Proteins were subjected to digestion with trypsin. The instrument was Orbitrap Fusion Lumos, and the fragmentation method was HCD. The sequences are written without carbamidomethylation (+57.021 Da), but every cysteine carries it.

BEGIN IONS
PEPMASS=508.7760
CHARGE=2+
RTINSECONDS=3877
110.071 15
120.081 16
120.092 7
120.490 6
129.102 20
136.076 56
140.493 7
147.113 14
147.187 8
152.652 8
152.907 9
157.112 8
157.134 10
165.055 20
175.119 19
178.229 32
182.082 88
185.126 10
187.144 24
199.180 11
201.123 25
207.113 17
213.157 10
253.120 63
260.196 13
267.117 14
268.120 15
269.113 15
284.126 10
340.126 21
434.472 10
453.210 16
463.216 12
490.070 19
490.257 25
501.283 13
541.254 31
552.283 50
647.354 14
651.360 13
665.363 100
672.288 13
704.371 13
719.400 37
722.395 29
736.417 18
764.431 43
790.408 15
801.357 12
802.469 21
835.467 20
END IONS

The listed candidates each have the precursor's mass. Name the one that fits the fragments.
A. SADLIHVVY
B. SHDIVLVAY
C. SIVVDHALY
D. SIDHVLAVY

Choose B, SHDIVLVAY. Totals of matched b and y ions: 2 for A, 8 for B, 4 for C and 6 for D.

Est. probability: 0.99
Peak labels:
110.071	imm. H
136.076	imm. Y
182.082	y1
253.120	y2
340.126	b3
453.210	b4
552.283	b5
647.354	b6-H2O
665.363	b6
764.431	b7
835.467	b8